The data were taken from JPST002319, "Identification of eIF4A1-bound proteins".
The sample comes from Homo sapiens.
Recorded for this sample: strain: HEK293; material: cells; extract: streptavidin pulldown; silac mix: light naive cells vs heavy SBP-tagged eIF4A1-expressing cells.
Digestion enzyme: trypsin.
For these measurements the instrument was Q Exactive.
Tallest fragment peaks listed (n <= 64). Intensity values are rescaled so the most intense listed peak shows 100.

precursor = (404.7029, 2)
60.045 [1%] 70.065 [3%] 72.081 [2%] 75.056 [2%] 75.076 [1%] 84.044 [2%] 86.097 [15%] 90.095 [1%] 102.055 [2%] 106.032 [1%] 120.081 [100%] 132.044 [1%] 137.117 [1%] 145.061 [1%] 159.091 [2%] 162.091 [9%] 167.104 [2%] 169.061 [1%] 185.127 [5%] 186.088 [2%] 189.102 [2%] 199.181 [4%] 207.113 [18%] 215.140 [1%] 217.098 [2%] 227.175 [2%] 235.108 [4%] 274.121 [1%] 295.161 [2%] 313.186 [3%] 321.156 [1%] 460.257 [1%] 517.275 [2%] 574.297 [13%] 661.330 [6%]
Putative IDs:
1. FSGGFGAR(+10) (prob. 0.99)
Calculated mass: 807.3903 Da; Matched intensity: 72%; Cleavages seen: 6 of 7; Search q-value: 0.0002; Neutral mass: 807.391 Da
Annotation: y1 +R(+10) 185.127 | y3 +GA 313.186 | y4 +F 460.257 | y5 +G 517.275 | y6 +G 574.297 | y7 +S 661.330 | b2 +FS 235.108 | b2-H2O 217.098 | b3-H2O 274.121 | a2 207.113 | SG internal 145.061 | imm(S) 60.045 | imm(F) 120.081